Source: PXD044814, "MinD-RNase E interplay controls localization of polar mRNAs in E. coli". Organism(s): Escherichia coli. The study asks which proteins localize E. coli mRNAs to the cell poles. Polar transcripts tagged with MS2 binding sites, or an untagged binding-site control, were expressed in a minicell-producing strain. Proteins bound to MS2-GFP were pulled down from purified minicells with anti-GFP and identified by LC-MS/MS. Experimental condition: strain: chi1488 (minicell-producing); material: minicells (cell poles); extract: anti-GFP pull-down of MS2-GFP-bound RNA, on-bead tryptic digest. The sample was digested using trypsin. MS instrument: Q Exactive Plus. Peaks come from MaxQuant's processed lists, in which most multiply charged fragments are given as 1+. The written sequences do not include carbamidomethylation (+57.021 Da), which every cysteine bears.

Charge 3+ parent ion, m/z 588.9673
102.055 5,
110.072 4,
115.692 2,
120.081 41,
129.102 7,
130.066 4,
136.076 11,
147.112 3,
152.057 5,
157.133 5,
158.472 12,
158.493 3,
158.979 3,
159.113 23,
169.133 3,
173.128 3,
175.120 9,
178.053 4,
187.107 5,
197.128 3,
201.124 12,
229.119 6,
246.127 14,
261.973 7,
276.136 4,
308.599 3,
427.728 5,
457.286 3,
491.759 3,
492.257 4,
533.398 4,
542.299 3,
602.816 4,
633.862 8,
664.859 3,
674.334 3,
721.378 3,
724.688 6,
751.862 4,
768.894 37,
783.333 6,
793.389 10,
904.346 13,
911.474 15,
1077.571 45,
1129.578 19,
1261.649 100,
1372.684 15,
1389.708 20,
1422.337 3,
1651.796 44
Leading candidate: LDFQGTESLNTLRDR
Chance of being right: 0.90
Mods: none; Calculated mass: 1763.8802 Da; Explained intensity: 52%; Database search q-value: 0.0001; Neutral mass: 1763.880 Da; Stretches of unproven order: T6-D14
Fragment ions: 175.120 is y1, 602.816 is y10(2+), 1261.649 is y11, 1389.708 is y12, 768.894 is y13(2+), 1651.796 is y14, 229.119 is b2, 542.299 is y4-17, 1372.684 is y12-17, 201.124 is a2, 276.136 is internal-FQ, 102.055 is imm. E, 120.081 is imm. F